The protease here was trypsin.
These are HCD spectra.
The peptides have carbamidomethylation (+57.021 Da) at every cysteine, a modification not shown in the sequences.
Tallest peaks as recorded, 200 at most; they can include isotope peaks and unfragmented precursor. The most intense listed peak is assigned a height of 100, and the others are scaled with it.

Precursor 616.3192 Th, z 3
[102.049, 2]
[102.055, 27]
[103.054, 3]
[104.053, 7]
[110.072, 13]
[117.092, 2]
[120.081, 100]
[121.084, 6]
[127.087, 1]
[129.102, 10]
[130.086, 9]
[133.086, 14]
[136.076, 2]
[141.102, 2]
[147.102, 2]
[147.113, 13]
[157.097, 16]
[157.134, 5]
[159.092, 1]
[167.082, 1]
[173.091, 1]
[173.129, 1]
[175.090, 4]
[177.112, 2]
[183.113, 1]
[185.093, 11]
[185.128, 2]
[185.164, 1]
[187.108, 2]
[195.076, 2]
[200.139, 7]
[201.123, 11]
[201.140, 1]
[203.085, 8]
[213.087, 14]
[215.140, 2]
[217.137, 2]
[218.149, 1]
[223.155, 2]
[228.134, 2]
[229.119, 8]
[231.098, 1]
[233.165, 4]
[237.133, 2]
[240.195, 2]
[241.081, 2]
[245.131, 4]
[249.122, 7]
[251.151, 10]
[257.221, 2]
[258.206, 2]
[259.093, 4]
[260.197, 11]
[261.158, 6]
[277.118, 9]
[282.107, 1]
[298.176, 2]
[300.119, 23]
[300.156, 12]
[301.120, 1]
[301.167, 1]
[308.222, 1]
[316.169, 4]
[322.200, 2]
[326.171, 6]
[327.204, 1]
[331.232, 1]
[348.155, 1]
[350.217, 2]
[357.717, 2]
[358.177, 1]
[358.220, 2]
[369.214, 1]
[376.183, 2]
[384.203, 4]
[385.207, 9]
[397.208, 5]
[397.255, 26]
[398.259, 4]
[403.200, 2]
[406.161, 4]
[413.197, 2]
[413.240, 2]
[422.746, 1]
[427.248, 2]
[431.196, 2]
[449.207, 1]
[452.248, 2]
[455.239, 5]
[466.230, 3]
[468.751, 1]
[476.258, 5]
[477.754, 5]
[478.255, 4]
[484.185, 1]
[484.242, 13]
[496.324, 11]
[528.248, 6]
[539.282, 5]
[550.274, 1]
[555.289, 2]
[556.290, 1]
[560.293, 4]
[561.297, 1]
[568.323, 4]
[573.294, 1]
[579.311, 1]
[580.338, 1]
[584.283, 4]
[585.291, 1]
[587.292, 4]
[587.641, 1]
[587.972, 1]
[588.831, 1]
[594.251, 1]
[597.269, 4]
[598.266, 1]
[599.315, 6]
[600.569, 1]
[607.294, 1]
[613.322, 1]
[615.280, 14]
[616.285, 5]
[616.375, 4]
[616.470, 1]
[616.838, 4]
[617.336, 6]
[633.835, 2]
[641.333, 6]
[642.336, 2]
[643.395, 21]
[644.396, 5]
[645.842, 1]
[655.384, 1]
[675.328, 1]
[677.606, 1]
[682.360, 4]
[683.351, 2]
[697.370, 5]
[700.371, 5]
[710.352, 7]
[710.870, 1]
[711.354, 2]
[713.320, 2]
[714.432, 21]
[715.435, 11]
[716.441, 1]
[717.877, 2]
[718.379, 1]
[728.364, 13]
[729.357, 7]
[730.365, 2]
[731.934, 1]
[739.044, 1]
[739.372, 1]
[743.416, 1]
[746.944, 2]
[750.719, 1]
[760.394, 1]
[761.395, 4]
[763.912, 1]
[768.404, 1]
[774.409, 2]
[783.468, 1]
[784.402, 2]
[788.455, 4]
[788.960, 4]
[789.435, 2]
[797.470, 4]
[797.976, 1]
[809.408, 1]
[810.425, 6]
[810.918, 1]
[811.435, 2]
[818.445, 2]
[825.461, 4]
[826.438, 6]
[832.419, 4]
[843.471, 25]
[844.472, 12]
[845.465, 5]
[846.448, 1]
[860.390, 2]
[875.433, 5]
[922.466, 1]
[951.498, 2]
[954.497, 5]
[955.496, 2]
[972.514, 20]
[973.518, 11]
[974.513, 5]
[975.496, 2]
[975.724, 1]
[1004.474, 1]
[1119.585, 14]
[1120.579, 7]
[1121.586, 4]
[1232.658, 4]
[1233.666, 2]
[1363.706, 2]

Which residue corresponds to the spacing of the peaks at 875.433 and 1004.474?
The gap amounts to 129.041; the matching residue is glutamate (E) at residue mass 129.043.

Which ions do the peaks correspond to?
y1 +K at 147.113, y2 +L at 260.197, y3 +H at 397.255, y4 +V at 496.324, y5 +F at 643.395, y5^2 at 322.200, y6 +A at 714.432, y6^2 at 357.717, y7 +E at 843.471, y8 +E at 972.514, y9 +F at 1119.585, y9^2 at 560.293, y10 +L at 1232.658, y11 +M at 1363.706, y11^2 at 682.360, y12^2 +A at 717.877, y13^2 +I at 774.409, b2 +SP at 185.093, b3 +D at 300.119, b4 +I at 413.197, b5 +A at 484.242, b7 +ML at 728.364, b8 +F at 875.433, b9 +E at 1004.474, y1-18 at 129.102, y1-17 at 130.086, y7-18 at 825.461, y7-17 at 826.438, y7-18^2 at 413.240, y8-18 at 954.497, y8-18^2 at 477.754, b2-18 at 167.082, b3-18 at 282.107, b5-18 at 466.230, b6-18 at 597.269, b7-18 at 710.352, a2 at 157.097, a4 at 385.207, a7 at 700.371, int. IA-28 at 157.134, int. AM-28 at 175.090, int. IA at 185.128, int. DI-28 at 201.123, int. AM at 203.085, int. PD at 213.087, int. ML-28 at 217.137, int. HL-28 at 223.155, int. DI at 229.119, int. EE-28 at 231.098, int. LF-28 at 233.165, int. VH at 237.133, int. EE-18 at 241.081, int. ML at 245.131, int. FE-28 at 249.122, int. HL at 251.151, int. EE at 259.093, int. LF at 261.158, int. FE at 277.118, int. DIA at 300.156, int. IAM at 316.169, int. PDI at 326.171, int. EAF at 348.155, int. VHL at 350.217, int. FVH at 384.203, int. PDIA at 397.208, int. FEE at 406.161, int. DIAM at 431.196, int. AFVH at 455.239, int. PDIAM at 528.248, int. PDIAML at 641.333, E immonium at 102.055, M immonium at 104.053, H immonium at 110.072, F immonium at 120.081, F immonium isotope at 121.084, b3 isotope at 301.120, y3 isotope at 398.259, y8-18^2 isotope at 478.255, int. PDIAML isotope at 642.336, y5 isotope at 644.396, b7-18 isotope at 711.354, y6 isotope at 715.435, y6 2nd isotope at 716.441, y12^2 isotope at 718.379, y7 isotope at 844.472, y8-18 isotope at 955.496, y8 isotope at 973.518, y8 2nd isotope at 974.513, y9 isotope at 1120.579, y9 2nd isotope at 1121.586, y10 isotope at 1233.666

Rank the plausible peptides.
SPDIAMLFEEAFVHLK
Conf.: 99%

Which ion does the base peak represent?
Peak at m/z 120.081, assigned F immonium: the immonium ion of phenylalanine.